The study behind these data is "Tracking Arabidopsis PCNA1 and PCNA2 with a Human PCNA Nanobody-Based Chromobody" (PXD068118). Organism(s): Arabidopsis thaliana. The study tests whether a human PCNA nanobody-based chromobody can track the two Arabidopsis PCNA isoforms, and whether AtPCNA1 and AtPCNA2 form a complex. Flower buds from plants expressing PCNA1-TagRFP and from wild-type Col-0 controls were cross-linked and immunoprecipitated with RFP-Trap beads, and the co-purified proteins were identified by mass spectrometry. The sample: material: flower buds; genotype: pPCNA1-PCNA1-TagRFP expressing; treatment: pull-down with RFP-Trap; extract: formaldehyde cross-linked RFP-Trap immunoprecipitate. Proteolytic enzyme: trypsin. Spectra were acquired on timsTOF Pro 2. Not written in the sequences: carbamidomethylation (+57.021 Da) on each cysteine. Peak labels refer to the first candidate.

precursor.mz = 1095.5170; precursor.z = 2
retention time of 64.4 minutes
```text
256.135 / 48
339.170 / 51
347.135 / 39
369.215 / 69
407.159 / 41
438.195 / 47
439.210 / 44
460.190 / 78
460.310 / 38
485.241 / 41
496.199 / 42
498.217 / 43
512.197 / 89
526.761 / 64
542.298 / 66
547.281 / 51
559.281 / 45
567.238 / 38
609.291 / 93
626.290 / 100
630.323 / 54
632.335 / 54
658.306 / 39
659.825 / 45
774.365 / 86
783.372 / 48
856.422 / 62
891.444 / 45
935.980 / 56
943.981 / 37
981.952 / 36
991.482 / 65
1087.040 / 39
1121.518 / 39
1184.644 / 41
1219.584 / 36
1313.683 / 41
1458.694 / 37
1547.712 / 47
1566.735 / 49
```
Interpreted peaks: none made
Shortlist: none found
Observed mass: 2189.019 Da